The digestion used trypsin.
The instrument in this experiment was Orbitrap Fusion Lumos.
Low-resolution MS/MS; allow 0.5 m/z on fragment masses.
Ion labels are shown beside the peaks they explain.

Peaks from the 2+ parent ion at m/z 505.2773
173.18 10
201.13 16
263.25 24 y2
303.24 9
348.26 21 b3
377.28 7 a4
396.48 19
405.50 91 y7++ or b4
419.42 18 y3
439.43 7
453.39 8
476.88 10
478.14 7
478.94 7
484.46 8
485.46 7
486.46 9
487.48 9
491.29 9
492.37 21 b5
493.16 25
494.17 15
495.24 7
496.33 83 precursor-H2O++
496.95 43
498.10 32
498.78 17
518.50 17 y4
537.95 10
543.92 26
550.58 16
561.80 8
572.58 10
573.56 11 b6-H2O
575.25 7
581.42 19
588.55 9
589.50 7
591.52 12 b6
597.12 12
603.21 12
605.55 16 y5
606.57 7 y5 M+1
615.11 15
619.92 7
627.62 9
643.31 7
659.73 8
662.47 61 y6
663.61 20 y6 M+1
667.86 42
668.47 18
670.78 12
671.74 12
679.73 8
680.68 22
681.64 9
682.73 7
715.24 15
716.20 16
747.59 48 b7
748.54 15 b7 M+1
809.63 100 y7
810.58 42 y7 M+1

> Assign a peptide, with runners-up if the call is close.
SLFGSVRPF
ID confidence: 99%
Could also be: none